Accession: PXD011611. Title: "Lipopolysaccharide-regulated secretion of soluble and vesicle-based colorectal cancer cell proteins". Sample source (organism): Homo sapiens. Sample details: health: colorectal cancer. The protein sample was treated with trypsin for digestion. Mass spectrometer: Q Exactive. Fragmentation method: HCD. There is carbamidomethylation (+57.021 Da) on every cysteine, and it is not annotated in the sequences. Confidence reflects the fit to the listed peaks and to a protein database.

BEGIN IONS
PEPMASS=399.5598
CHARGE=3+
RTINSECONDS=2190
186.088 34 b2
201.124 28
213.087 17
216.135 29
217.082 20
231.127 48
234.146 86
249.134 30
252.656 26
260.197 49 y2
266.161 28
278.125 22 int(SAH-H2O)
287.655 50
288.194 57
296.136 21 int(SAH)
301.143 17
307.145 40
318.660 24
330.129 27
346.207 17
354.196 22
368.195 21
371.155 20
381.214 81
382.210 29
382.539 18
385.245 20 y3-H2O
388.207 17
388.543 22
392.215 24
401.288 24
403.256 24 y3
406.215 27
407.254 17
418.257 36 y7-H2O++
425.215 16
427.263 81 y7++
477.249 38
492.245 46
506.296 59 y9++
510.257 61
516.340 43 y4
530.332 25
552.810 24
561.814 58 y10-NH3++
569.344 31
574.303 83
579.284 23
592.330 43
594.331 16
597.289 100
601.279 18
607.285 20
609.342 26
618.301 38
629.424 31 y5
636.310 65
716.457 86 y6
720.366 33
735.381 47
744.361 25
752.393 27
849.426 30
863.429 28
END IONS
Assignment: GQSAHSLLE(me)IK
Assignment confidence: 0.90
PTMs: methylation on E9
Chemical formula: C52H89N15O17
Monoisotopic mass: 1195.6561 Da
Precursor mass error: +1.2 ppm
Share of listed intensity explained: 25%
Taxon: Homo sapiens
Neutral mass: 1195.658 Da